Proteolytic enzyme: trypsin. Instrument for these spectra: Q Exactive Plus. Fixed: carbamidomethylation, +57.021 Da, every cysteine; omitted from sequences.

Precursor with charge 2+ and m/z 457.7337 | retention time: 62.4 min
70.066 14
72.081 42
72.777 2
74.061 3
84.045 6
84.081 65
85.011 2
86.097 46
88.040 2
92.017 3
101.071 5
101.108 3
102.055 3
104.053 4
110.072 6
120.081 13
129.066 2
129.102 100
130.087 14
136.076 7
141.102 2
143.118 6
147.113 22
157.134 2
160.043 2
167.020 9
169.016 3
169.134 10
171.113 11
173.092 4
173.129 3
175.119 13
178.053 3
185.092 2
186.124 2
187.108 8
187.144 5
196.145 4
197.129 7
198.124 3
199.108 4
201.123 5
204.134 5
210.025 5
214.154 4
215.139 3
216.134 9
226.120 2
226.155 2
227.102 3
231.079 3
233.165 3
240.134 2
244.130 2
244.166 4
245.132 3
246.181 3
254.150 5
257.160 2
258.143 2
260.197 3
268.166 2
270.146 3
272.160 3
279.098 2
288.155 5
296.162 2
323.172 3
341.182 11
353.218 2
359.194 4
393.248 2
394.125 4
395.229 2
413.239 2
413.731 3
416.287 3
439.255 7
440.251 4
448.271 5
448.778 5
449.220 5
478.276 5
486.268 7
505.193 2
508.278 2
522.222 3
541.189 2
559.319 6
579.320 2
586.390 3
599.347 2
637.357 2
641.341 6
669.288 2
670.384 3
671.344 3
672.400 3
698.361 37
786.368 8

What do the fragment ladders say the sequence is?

The precursor appears at m/z 457.7337 with charge 2+; its neutral mass is 913.453 Da.

Take water plus a proton (19.018) as the start and read the y series from the C-terminus:
y1 147.113: +128.095 = K
y2 246.181: +99.068 = V
y3 393.248: +147.067 = F
y4 508.278: +115.030 = D
y5 671.344: +163.066 = Y
y6 786.368: +115.024 = D
The last y ion falls 128.09 short of MH+, which corresponds to K

With a proton (1.007) as the starting point, the b ladder from the N-terminus reads:
b2 244.130: +243.123 = maybe D + K, or R + S; order not shown
b4 522.222: +278.092 = maybe D + Y, or F + M, or M + M(+15.99); order not shown
b5 669.288: +147.066 = F
Difference between MH+ less water and the last b ion: 227.16 = maybe K + V; order not shown

The matched peptide reads KDYDFVK and has a calculated mass of 913.455 Da.

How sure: near certain, 99%
Peak labels: 129.102 is y1-18, 84.081 is Imm-K-17, 72.081 is Imm-V, 147.113 is y1, 130.087 is y1-17, 120.081 is Imm-F, 216.134 is a2, 786.368 is y6, 136.076 is Imm-Y, 449.220 is prec-17^2, 394.125 is internal DYD, 671.344 is y5, 522.222 is b4, 227.102 is b2-17, 246.181 is y2, 101.108 is a1, 669.288 is b5, 244.130 is b2, 508.278 is y4, 505.193 is b4-17, 393.248 is y3, 88.040 is Imm-D, 226.120 is b2-18